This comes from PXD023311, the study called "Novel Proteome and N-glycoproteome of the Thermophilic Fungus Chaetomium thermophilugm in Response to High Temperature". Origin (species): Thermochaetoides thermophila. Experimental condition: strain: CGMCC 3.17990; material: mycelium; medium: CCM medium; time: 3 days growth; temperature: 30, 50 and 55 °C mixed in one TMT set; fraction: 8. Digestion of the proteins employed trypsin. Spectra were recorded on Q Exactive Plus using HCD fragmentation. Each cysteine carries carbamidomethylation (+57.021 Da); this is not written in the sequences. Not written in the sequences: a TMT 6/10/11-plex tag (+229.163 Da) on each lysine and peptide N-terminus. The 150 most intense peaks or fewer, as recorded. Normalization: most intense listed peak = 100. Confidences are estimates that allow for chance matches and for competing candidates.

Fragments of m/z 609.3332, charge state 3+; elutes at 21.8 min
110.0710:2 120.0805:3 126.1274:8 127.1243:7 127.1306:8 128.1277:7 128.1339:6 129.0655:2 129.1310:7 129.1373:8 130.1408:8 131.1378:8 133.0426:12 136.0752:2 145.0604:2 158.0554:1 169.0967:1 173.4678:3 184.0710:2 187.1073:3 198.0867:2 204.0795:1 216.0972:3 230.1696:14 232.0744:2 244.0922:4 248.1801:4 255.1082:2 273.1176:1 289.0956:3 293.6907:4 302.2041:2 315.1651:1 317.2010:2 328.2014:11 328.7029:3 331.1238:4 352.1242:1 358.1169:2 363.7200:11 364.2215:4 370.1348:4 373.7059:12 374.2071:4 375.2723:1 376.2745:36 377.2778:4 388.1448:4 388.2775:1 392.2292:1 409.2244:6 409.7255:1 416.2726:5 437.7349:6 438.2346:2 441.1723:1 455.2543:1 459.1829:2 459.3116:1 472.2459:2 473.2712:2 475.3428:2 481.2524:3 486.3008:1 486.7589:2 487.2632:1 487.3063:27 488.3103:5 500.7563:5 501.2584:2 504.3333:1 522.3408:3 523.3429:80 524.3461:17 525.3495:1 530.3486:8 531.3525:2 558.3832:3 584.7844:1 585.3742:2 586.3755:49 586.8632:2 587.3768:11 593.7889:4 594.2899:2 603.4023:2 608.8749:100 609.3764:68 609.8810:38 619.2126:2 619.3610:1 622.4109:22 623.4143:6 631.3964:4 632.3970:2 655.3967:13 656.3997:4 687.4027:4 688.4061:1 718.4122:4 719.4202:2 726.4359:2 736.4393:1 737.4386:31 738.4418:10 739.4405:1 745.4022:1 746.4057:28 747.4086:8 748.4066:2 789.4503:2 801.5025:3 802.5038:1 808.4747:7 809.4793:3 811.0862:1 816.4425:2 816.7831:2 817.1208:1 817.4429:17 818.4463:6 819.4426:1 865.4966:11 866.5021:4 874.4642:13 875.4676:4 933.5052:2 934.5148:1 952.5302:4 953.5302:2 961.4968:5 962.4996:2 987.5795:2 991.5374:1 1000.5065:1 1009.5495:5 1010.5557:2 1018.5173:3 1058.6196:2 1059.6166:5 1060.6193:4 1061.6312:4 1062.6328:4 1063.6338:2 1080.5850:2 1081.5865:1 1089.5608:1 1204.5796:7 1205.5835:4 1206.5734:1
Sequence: SVAVCAGSGADVFK, 0.99
Formula: C74[13C]8H134N18[15N]2O24S
Monoisotopic mass: 1824.9810 Da
Error: -1.7 ppm
Bonds covered: 13 of 13
Precursor neutral mass: 1824.978 Da
Labelled peaks:
- immonium F, 120.0805
- reporter, 126.1274
- reporter, 127.1243
- reporter, 127.1306
- reporter, 128.1277
- reporter, 128.1339
- internal AG, 129.0655
- reporter, 129.1310
- reporter, 129.1373
- reporter, 130.1408
- reporter, 131.1378
- immonium C(cam), 133.0426
- internal GS, 145.0604
- internal AGS-H2O, 198.0867
- internal CA-CO, 204.0795
- internal AGS, 216.0972
- tag ion, 230.1696
- internal CA, 232.0744
- internal GAD, 244.0922
- internal AGSG, 273.1176
- internal CAG, 289.0956
- b(1), 317.2010
- internal SGAD, 331.1238
- y(1), 376.2745
- y(1) iso1, 377.2778
- a(2), 388.2775
- b(2), 416.2726
- a(3), 459.3116
- b(3), 487.3063
- b(3) iso1, 488.3103
- y(2), 523.3429
- y(2) iso1, 524.3461
- y(2) iso2, 525.3495
- a(4), 558.3832
- b(4), 586.3755
- b(4) iso1, 587.3768
- y(3), 622.4109
- y(3) iso1, 623.4143
- a(5), 718.4122
- a(5) iso1, 719.4202
- y(4), 737.4386
- y(4) iso1, 738.4418
- y(4) iso2, 739.4405
- b(5), 746.4057
- b(5) iso1, 747.4086
- b(5) iso2, 748.4066
- a(6), 789.4503
- y(5), 808.4747
- y(5) iso1, 809.4793
- b(6), 817.4429
- b(6) iso1, 818.4463
- b(6) iso2, 819.4426
- y(6), 865.4966
- y(6) iso1, 866.5021
- b(7), 874.4642
- b(7) iso1, 875.4676
- a(8), 933.5052
- a(8) iso1, 934.5148
- y(7), 952.5302
- y(7) iso1, 953.5302
- b(8), 961.4968
- b(8) iso1, 962.4996
- y(8)-H2O, 991.5374
- b(9)-H2O, 1000.5065
- y(8), 1009.5495
- y(8) iso1, 1010.5557
- b(9), 1018.5173
- y(9), 1080.5850
- y(9) iso1, 1081.5865
- b(10), 1089.5608
- b(11), 1204.5796
- b(11) iso1, 1205.5835